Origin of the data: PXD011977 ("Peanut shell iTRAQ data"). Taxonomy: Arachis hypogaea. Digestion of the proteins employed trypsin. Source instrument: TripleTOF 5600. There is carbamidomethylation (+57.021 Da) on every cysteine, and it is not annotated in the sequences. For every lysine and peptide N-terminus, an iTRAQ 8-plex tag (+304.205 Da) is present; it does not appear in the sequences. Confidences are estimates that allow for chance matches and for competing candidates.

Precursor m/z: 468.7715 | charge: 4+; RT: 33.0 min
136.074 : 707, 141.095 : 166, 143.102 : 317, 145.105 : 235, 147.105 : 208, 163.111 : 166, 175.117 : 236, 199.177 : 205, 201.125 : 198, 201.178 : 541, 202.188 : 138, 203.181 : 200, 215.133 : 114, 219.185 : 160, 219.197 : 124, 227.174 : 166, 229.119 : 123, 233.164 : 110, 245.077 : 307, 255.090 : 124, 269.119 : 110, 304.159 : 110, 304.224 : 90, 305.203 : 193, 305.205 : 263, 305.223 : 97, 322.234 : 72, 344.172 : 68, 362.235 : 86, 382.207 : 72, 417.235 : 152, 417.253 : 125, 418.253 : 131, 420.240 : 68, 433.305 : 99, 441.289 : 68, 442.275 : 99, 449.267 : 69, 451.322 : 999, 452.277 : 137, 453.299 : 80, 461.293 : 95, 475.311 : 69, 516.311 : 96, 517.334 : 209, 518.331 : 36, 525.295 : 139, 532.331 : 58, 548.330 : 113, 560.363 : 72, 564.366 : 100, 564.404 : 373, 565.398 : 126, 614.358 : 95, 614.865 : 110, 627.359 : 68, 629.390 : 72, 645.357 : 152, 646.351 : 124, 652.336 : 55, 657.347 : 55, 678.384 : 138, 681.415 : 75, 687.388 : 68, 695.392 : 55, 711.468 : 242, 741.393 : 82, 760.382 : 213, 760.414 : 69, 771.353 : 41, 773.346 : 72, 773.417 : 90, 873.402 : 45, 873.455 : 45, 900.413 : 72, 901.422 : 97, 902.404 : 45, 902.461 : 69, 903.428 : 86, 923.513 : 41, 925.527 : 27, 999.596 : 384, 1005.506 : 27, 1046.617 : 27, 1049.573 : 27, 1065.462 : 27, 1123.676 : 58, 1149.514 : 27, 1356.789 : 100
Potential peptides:
- FKDLDEVIER (0.90)
Modifications: only the fixed ones
Calculated monoisotopic mass: 1871.0614 Da
Bond coverage: 8 of 9
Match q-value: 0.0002
Measured neutral mass: 1871.057 Da
Stretches of unproven order: K2-D3
Identified fragments:
- y1, 175.117
- y2, 304.159
- y3, 417.235
- b1, 452.277
- y4, 516.311
- b4-NH3 2+, 548.330
- b5 2+, 614.358
- b5 2+ isotope, 614.865
- y5, 645.357
- y6, 760.382
- y7, 873.455
- b3, 999.596